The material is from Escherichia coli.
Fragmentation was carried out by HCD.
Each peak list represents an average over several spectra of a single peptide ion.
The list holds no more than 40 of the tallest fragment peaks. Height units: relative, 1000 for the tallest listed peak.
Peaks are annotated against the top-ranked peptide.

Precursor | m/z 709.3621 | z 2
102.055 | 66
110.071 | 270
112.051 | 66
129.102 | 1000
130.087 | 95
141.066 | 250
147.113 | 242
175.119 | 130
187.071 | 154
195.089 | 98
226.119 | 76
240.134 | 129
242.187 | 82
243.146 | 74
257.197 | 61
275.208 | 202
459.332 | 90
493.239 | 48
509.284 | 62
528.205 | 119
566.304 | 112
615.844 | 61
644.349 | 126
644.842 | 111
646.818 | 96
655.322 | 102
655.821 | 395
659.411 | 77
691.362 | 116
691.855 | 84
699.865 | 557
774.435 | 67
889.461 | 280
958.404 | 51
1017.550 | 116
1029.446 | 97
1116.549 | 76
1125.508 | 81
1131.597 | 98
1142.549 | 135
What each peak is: 147.113 [y(1)] | 275.208 [y(2)] | 459.332 [y(4)] | 659.411 [y(6)] | 774.435 [y(7)] | 889.461 [y(8)] | 1017.550 [y(9)] | 509.284 [y(9)^2] | 644.842 [y(12)^2] | 187.071 [b(2)] | 129.102 [y(1)-H2O] | 130.087 [y(1)-NH3] | 257.197 [y(2)-H2O] | 1125.508 [b(11)-H2O] | 102.055 [a(1)]
Proposed sequence: EGVS(fo)KDDAEALKK - near certain, 98%
Monoisotopic mass: 1416.7096 Da
Taxon: Escherichia coli